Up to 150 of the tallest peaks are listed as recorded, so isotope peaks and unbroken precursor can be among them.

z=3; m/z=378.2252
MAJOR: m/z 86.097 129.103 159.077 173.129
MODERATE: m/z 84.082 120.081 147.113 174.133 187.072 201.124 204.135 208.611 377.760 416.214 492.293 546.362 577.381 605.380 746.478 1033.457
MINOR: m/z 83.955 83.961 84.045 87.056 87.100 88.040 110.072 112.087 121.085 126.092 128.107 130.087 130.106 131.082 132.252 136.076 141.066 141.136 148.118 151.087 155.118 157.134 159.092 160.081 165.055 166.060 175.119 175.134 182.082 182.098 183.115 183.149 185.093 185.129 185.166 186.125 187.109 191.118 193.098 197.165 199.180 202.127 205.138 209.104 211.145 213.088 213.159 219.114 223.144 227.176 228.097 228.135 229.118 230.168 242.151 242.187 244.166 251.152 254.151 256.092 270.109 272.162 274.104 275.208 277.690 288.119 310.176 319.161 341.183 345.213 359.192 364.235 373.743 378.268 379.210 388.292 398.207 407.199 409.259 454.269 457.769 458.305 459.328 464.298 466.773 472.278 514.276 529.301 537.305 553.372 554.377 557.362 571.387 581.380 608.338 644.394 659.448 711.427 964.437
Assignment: SLDASLSALKK (near certain, 99%)
PTMs: none
Chemical formula: C49H89N13O17
Calculated mass: 1131.6499 Da
Explained intensity: 57%
Backbone bonds with an ion: 9 of 10
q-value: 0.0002
Protein: CUE domain-containing protein (SMACR_05896, A0A8S8ZTY3)
Species: Sordaria macrospora
Neutral mass: 1131.654 Da
Stretches of unproven order: S1-L2
Peak annotations:
- 84.082: imm K-NH3
- 86.097: imm L/I
- 87.100: imm L/I isotope
- 88.040: imm D
- 129.103: y1-H2O
- 130.087: y1-NH3
- 130.106: y1-H2O isotope
- 131.082: int. AS-CO
- 141.066: int. AS-H2O
- 147.113: y1
- 148.118: y1 isotope
- 157.134: int. AL-CO
- 159.077: int. AS
- 160.081: int. AS isotope
- 173.129: a2
- 174.133: a2 isotope
- 175.134: a2 2nd isotope
- 183.115: b2-H2O
- 185.129: int. AL
- 187.072: int. DA
- 201.124: b2
- 202.127: b2 isotope
- 229.118: int. LD
- 230.168: y4++
- 242.187: int. LK
- 254.151: int. ASL-H2O
- 256.092: int. DAS-H2O
- 272.162: int. ASL
- 274.104: int. DAS
- 275.208: y2
- 359.192: int. ASLS
- 373.743: y7++
- 388.292: y3
- 409.259: y8++
- 457.769: y9-H2O++
- 459.328: y4
- 466.773: y9++
- 546.362: y5
- 659.448: y6
- 746.478: y7

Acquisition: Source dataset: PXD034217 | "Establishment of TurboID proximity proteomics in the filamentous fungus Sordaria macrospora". The material is from Sordaria macrospora. The sample: material: mycelium; medium: Sordaria Westergaard's medium with 50 nM biotin and 40 mg/L arginine; time: 4 days growth; treatment: biotin boost 10 µM, 30 min; extract: biotin affinity purification (Strep-Tactin). The proteins had been digested by trypsin. Acquisition was done on Q Exactive HF. Processing: isotope clusters collapsed and converted to charge 1; other peaks left as measured.